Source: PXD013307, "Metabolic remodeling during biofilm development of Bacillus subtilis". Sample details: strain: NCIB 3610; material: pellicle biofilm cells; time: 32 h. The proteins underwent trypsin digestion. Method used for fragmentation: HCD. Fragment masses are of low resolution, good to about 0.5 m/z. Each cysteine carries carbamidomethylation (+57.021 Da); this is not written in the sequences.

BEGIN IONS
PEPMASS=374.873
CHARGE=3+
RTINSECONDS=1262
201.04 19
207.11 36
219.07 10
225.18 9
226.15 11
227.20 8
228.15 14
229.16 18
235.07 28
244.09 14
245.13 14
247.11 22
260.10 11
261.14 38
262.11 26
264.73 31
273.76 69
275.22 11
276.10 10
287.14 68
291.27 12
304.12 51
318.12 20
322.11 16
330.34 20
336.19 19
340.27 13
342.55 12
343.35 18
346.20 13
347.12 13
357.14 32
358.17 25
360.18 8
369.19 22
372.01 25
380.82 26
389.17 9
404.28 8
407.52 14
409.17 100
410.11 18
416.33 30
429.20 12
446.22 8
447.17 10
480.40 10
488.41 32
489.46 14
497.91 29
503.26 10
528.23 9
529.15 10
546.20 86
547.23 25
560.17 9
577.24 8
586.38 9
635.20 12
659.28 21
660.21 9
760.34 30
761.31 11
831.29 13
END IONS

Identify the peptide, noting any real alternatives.
KYATIHSFR - 0.99

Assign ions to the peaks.
273.76 -> y(4) 2+, 304.12 -> y(2)-H2O, 322.11 -> y(2), 330.34 -> y(5) 2+, 380.82 -> y(6) 2+, 409.17 -> y(3), 410.11 -> y(3) isotope, 416.33 -> y(7) 2+, 446.22 -> b(4)-H2O, 497.91 -> y(8) 2+, 546.20 -> y(4), 547.23 -> y(4) isotope, 577.24 -> b(5), 659.28 -> y(5), 660.21 -> y(5) isotope, 760.34 -> y(6), 761.31 -> y(6) isotope, 831.29 -> y(7)

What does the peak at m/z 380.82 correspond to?
You are looking at y(6) 2+ at m/z 380.82, which corresponds to the last 6 residues (TIHSFR), charge 2+.

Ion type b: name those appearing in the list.
b5.

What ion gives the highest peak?
m/z 409.17 represents y(3), namely the last 3 residues (SFR), charge 1+.